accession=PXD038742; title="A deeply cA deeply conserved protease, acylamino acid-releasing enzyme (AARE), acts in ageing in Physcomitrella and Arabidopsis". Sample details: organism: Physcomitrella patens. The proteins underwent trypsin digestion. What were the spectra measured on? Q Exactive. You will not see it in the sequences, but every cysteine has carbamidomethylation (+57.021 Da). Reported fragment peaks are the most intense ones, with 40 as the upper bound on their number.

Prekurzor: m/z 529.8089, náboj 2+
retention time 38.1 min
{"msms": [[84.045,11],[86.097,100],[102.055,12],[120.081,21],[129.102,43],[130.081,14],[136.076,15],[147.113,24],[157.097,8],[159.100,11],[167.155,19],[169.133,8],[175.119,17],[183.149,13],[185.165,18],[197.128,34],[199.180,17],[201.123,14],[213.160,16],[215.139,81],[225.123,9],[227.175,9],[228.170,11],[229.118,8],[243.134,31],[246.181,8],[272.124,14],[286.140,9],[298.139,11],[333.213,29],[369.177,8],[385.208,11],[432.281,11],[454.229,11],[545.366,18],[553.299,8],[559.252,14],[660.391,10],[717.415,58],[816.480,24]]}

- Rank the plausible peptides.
  ELVGDLVSVK [0.99]

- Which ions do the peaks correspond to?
  86.097: immonium L/I, 215.139: a2, 717.415: y7, 129.102: y1-H2O, 243.134: b2, 333.213: y3, 816.480: y8, 147.113: y1, 185.165: int LV-CO, 545.366: y5, 213.160: int LV, 272.124: int VGD, 201.123: int DL-CO, 102.055: a1, 385.208: int LVGD, 432.281: y4, 228.170: y2-H2O, 84.045: immonium E-H2O, 660.391: y6, 286.140: int GDL, 225.123: b2-H2O, 157.097: int VG, 229.118: int DL, 246.181: y2

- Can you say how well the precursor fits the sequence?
  The calculated value is m/z 529.8082, and the resulting error is +1.2 ppm.

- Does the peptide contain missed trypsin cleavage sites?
  There are none.

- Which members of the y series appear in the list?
  y1, y2, y3, y4, y5, y6, y7 and y8.

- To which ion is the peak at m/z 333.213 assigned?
  The ion y3 accounts for m/z 333.213: the last 3 residues (SVK), charge 1+.